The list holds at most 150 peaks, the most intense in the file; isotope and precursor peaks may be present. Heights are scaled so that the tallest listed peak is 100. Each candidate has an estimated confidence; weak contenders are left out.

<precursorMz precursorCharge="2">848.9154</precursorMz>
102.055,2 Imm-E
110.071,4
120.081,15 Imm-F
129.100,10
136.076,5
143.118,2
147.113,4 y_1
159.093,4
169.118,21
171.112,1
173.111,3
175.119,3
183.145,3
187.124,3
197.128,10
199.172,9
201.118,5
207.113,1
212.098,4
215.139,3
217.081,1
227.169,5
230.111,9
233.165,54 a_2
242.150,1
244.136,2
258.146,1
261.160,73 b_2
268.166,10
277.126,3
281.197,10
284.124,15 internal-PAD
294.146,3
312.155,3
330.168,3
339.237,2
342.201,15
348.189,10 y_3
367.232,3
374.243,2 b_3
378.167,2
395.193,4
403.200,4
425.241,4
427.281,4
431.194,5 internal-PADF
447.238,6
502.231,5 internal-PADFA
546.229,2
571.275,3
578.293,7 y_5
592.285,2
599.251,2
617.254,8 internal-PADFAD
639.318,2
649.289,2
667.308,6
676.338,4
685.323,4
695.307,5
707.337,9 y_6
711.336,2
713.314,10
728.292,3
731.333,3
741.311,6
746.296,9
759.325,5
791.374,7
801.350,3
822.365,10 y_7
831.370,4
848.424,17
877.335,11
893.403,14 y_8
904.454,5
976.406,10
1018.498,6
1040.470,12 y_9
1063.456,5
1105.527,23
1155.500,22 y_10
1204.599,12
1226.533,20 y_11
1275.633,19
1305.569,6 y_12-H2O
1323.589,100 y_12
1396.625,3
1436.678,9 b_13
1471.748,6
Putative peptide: IFIPADFADEMVSNK (confidence 0.99)
Modifications: none; Formula: C77H117N17O24S; Error: -0.9 ppm; Share of listed intensity explained: 51%; Cleavages seen: 12 of 14

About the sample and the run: Protein digestion was performed with trypsin.